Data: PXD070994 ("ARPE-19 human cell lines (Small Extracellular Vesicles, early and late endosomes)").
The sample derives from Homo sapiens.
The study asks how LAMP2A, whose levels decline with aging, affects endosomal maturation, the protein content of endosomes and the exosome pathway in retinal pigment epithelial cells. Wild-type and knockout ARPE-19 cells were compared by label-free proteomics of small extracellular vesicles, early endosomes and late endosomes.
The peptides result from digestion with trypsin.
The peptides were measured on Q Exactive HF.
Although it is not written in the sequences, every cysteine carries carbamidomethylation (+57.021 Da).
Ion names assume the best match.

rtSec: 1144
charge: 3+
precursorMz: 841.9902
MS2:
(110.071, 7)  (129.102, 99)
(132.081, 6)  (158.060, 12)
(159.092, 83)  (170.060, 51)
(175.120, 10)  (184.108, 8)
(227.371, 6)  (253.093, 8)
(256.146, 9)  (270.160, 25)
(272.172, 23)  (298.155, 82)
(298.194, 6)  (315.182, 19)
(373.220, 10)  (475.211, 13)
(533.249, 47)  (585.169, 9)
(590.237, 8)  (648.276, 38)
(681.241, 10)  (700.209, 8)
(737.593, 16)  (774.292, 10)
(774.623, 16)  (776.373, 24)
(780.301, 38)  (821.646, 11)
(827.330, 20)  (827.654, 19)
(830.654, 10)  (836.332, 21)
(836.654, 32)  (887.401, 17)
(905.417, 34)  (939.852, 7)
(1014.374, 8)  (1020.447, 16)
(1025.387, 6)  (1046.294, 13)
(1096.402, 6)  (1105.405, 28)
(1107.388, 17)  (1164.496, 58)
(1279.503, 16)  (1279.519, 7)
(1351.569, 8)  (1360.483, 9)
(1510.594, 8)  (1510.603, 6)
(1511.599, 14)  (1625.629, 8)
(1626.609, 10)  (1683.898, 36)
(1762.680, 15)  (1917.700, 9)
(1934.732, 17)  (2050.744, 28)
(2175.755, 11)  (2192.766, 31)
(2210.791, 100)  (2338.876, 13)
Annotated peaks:
175.120	y1 +R
272.172	y2 +P
373.220	y3 +T
533.249	y4 +C
648.276	y5 +D
776.373	y6 +K
905.417	y7 +E
1020.447	y8 +D
1164.496	y10 +GS
1279.519	y11 +D
1510.594	y13 +CA
1625.629	y14 +D
1762.680	y15 +H
1934.732	y17 +GD
1025.387	y18++ +D
1105.405	y19++ +C
315.182	b2 +WK
475.211	b3 +C
590.237	b4 +D
1014.374	b8
1360.483	b11 +CAD
887.401	y7-H2O
1917.700	y17-NH3
2192.766	y19-NH3
1096.402	y19-H2O++
298.155	b2-NH3
253.093	internal-DH
110.071	immonium H
159.092	immonium W
1511.599	y13 M+1
Candidates, best first:
  WKCDGDHDCADGSDEKDCTPR (confidence 99%)
Modified residues: only the fixed ones
Molecular formula: C98H146N32O41S3
From protein: Prolow-density lipoprotein receptor-related protein 1 (LRP1, Q07954)
Location: 3592-3612
Stretches of unproven order: W1-K2, G5-D6, C9-A10, G12-S13